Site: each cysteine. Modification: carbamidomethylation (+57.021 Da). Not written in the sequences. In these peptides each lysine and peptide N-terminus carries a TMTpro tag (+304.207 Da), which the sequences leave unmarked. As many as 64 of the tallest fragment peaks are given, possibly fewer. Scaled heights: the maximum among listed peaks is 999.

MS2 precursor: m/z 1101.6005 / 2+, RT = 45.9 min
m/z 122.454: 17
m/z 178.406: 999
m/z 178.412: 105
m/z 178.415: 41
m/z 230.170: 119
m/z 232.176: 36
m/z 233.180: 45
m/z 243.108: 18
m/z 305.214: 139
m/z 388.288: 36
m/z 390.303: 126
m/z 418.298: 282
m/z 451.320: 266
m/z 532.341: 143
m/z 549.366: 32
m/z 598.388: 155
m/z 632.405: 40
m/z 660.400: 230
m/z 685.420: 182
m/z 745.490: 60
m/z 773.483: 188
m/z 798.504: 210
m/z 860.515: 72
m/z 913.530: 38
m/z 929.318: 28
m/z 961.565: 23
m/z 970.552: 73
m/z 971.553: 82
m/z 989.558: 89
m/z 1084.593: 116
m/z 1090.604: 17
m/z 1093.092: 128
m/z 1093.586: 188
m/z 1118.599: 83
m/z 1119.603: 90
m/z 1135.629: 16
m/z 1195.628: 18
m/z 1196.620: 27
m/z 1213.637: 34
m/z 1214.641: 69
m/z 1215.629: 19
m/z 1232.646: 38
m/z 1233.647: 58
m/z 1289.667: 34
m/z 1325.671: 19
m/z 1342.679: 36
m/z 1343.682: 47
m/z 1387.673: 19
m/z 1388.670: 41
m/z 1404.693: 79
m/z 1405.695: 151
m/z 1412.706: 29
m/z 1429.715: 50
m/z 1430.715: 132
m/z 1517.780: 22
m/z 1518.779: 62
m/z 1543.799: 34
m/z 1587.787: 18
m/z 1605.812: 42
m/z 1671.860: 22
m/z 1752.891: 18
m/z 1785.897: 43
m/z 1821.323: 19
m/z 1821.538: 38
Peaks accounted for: y1 = 451.320 | y2 = 598.388 | y3 = 685.420 | y4 = 798.504 | y5 = 913.530 | y6 = 970.552 | y7 = 1084.593 | y8 = 1213.637 | y9 = 1342.679 | y10 = 1429.715 | b1 = 418.298 | b2 = 532.341 | b3 = 660.400 | b4 = 773.483 | b5 = 860.515 | b6 = 989.558 | b7 = 1118.599 | b8 = 1232.646 | b9 = 1289.667 | b10 = 1404.693 | b11 = 1517.780 | y8-H2O = 1195.628 | y8-NH3 = 1196.620 | b6-H2O = 971.553 | b8-H2O = 1214.641 | b10-NH3 = 1387.673 | b12-NH3 = 1587.787 | a1 = 390.303 | a3 = 632.405 | a4 = 745.490 | a6 = 961.565 | a7 = 1090.604 | p-NH3(2+) = 1093.092 | internal NQ = 243.108 | intact tag = 305.214 | p-NH3(2+) isotope = 1093.586 | b7 isotope = 1119.603 | b8 isotope = 1233.647 | y9 isotope = 1343.682
Peptide matches:
* INQLSEENGDLSFK - 99%
Formula: C84[13C]14H158N20[15N]4O32; Calculated monoisotopic mass: 2201.1825 Da; Intensity explained: 63%; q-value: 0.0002; Measured neutral mass: 2201.186 Da

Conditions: The sample material stems from Homo sapiens. The sample was digested using trypsin. For these measurements the instrument was Orbitrap Fusion Lumos and fragmentation was done by HCD.